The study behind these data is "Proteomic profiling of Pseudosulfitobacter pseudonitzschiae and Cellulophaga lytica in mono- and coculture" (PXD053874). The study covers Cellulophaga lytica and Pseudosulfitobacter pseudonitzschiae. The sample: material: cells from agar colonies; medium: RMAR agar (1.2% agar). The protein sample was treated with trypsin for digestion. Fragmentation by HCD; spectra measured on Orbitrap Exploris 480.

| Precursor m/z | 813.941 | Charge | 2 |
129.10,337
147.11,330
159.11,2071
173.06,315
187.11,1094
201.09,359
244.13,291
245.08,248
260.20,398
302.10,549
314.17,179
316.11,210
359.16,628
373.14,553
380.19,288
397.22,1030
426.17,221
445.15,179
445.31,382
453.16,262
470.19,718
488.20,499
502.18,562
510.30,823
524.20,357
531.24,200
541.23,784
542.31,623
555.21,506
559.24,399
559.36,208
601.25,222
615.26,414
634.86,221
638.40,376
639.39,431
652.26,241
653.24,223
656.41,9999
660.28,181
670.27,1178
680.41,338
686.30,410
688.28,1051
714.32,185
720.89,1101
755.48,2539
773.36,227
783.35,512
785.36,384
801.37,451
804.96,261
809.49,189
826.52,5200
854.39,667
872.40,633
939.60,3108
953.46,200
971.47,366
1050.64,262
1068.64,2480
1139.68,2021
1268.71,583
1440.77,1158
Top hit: SVGDEAEIAVPNGKIK, 99%
Modifications: none | Share of listed intensity explained: 87% | Neutral mass: 1625.867 Da
Annotated peaks: y1-H2O at 129.10 | y1 at 147.11 | a2 at 159.11 | GD internal at 173.06 | b2 at 187.11 | EA internal at 201.09 | b3 at 244.13 | DE internal at 245.08 | y2 at 260.20 | GDE internal at 302.10 | AEI internal at 314.17 | DEA internal at 316.11 | b4 at 359.16 | GDEA internal at 373.14 | PNGK internal at 397.22 | y4 at 445.31 | b5-H2O at 470.19 | b5 at 488.20 | PNGKI internal at 510.30 | a6 at 531.24 | b6-H2O at 541.23 | b6 at 559.24 | y5 at 559.36 | y12²⁺ at 634.86 | y6 at 656.41 | b7-H2O at 670.27 | b7 at 688.28 | y14²⁺ at 720.89 | y7 at 755.48 | b8-H2O at 783.35 | b8 at 801.37 | y8-NH3 at 809.49 | y8 at 826.52 | b9-H2O at 854.39 | b9 at 872.40 | y9 at 939.60 | b10-H2O at 953.46 | b10 at 971.47 | y10-H2O at 1050.64 | y10 at 1068.64 | y11 at 1139.68 | y12 at 1268.71 | y14 at 1440.77